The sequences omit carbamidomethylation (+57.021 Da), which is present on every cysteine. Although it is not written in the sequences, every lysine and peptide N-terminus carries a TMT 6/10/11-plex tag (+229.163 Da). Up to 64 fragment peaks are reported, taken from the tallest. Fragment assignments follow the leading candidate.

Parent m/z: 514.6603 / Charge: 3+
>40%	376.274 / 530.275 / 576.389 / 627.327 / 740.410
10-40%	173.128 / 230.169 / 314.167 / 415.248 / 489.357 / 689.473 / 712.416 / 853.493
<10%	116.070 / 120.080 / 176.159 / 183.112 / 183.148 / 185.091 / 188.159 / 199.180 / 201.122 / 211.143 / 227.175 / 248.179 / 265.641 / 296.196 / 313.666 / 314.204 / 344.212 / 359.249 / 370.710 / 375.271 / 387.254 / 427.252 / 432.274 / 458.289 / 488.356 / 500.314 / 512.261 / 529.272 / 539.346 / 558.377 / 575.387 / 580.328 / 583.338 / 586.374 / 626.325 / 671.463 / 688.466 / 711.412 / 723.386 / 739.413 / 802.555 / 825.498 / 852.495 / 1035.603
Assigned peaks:
173.128,IS-CO internal
183.112,IS-H2O internal
183.148,PL-CO internal
199.180,LL-CO internal
201.122,IS internal
211.143,PL internal
227.175,LL internal
230.169,cleaved tag
296.196,LIS-H2O internal
314.204,LIS internal
344.212,b1
359.249,y1-NH3
376.274,y1
387.254,a2
415.248,b2
489.357,y2
512.261,b3-H2O
530.275,b3
558.377,y3-H2O
576.389,y3
627.327,b4
671.463,y4-H2O
689.473,y4
712.416,a5
723.386,b5-NH3
740.410,b5
802.555,y5
825.498,a6
853.493,b6
1035.603,b8-H2O
Ranking:
1) NADPLLISLK: 0.99
Mods: only the fixed ones
Backbone bonds with an ion: 9 of 9
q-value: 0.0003
Order taken from the database: none

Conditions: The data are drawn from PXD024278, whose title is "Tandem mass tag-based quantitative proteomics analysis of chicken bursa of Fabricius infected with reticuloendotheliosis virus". The sample derives from Gallus gallus. Sample conditions: strain: specific-pathogen-free chicken; material: bursa of Fabricius; fraction: 8. The sample was digested using trypsin. Acquired on Q Exactive Plus with HCD.